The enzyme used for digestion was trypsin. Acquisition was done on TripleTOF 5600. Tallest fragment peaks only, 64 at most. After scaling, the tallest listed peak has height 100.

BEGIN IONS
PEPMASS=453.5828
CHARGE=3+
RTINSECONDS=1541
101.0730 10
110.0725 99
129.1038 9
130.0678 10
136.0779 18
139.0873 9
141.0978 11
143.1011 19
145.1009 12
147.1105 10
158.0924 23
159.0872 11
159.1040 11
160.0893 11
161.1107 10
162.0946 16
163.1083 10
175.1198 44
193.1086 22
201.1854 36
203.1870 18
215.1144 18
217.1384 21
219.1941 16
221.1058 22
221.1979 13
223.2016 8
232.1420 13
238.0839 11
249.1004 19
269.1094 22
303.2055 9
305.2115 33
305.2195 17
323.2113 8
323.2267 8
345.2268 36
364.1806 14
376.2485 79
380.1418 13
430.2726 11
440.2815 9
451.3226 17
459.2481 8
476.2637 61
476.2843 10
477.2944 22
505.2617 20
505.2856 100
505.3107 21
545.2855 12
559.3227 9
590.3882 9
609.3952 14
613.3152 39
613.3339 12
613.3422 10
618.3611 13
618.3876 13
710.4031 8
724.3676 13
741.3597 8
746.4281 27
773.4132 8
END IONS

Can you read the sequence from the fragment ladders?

Given a precursor m/z of 453.5828 and a charge of 3+, the neutral mass equals 1357.727 Da.

We read the y series from the C-terminus, starting from water plus a proton (19.018):
y1 175.1198: +156.1020 = R
y2 232.1420: +57.0222 = G
y3 345.2268: +113.0848 = L/I
y4 476.2637: +131.0369 = M
y5 613.3152: +137.0515 = H
Remaining mass between the last y ion and MH+: 745.42 = a gap that this step does not resolve

b ladder (N-terminus first), start = proton (1.007):
b1 376.2485: +375.2412 = A with the terminal +304.21
b2 505.2856: +129.0371 = E
b3 618.3876: +113.1020 = L/I
b4 746.4281: +128.0405 = Q

The peptide that matches is (+304.21)-AELQHMLGR, with a calculated mass of 1357.744 Da. The ladders do not distinguish L from I.

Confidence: 99%
Annotation:
Imm-H: 110.0725
y1-17: 158.0924
y1: 175.1198
y2-17: 215.1144
y2: 232.1420
whole tag: 305.2115
y3: 345.2268
b1: 376.2485
y4: 476.2637
a2: 477.2944
b2: 505.2856
a3: 590.3882
y5: 613.3152
b3: 618.3876
y6-17: 724.3676
b4: 746.4281